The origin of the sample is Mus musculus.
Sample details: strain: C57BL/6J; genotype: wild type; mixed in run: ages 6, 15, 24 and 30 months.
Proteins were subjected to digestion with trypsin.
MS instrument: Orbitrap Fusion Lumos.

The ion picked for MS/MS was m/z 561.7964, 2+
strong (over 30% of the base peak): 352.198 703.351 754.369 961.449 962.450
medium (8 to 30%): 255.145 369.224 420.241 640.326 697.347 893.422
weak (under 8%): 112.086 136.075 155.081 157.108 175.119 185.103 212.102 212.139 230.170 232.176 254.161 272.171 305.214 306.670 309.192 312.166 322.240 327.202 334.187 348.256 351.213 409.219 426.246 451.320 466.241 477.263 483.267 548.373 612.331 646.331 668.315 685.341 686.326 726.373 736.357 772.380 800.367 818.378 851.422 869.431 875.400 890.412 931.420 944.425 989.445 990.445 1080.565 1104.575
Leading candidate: [+304.2071]-DGYGGPPR (high, 99%)
Chemical formula: C43[13C]7H76N12[15N]2O15; Calculated monoisotopic mass: 1121.5790 Da; Protein: RNA-binding motif protein, X chromosome (Rbmx, Q9WV02); Protein positions: 188-195; Protein's organism: Mus musculus; Neutral mass: 1121.578 Da
Peak labels: y(7) 703.351, b(5) 754.369, y(3)-NH3 352.198, b(1) 420.241, b(4) 697.347, y(3) 369.224, y(2)-NH3 255.145, b(3) 640.326, y(1) 175.119, b(2) 477.263, y(4)-NH3 409.219, y(5) 483.267, y(4) 426.246, a(3) 612.331, a(5) 726.373, y(5)-NH3 466.241, y(7)-NH3 686.326, Y immonium 136.075, y(6) 646.331, tag ion 305.214, b(6) 851.422, y(3)-H2O 351.213, R-NH3 immonium 112.086, y(2) 272.171, int(GP) 155.081, b(5)-H2O 736.357, y(1)-H2O 157.108, int(GGP) 212.102, y(2)-H2O 254.161